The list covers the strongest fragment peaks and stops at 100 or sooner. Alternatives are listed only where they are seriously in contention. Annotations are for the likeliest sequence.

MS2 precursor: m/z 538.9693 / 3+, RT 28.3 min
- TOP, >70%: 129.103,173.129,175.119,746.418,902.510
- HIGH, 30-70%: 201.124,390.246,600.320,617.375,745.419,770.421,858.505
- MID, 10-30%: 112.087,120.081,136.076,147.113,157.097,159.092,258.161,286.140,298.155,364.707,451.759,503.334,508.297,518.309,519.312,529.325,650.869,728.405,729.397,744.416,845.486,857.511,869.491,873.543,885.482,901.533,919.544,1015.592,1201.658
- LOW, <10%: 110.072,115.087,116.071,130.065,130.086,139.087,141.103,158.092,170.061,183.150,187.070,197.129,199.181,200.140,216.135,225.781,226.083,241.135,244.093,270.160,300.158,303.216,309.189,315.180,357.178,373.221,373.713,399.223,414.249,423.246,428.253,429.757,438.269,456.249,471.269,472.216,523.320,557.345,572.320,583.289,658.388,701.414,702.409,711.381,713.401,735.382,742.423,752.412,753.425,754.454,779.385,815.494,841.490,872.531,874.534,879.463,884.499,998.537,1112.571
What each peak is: [(129.103, "int VG-CO"), (746.418, "y6"), (175.119, "y1"), (902.510, "y8"), (173.129, "int IS-CO"), (617.375, "y5"), (390.246, "y3"), (201.124, "int IS"), (770.421, "b7"), (600.320, "b5"), (159.092, "immonium W"), (1201.658, "y11"), (729.397, "y6-NH3"), (503.334, "y4"), (298.155, "b2-NH3"), (286.140, "int VGE"), (845.486, "y7"), (728.405, "y6-H2O"), (157.097, "int VG"), (1015.592, "y9"), (869.491, "b8"), (364.707, "y6-H2O^2+"), (112.087, "immonium R-NH3"), (508.297, "y9^2+"), (451.759, "y8^2+"), (885.482, "y8-NH3"), (650.869, "y12^2+"), (187.070, "int GE"), (158.092, "b2^2+"), (713.401, "b6"), (373.713, "y6^2+"), (456.249, "int VENI"), (303.216, "y2"), (414.249, "b3"), (583.289, "b5-NH3"), (742.423, "a7"), (423.246, "y7^2+"), (752.412, "b7-H2O"), (373.221, "y3-NH3"), (998.537, "b9"), (1112.571, "b10"), (884.499, "y8-H2O"), (315.180, "b2"), (471.269, "b4"), (244.093, "int EN"), (300.158, "int GEI"), (309.189, "y5^2+"), (216.135, "int SK"), (735.382, "y13-NH3^2+"), (841.490, "a8"), (357.178, "int ENI"), (572.320, "a5"), (226.083, "int EN-H2O"), (399.223, "int VGEI")]
Best hit: KWVGEIGVENISKR, very strong, 99%
Modifications: none | Mass error: -1.8 ppm | Matched intensity: 69% | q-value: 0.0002 | Measured neutral mass: 1613.886 Da

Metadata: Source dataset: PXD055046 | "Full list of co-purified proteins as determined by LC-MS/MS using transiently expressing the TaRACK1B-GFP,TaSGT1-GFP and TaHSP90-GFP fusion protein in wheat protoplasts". The origin of the sample is Triticum aestivum. The proteins underwent trypsin digestion. Fragmented by HCD.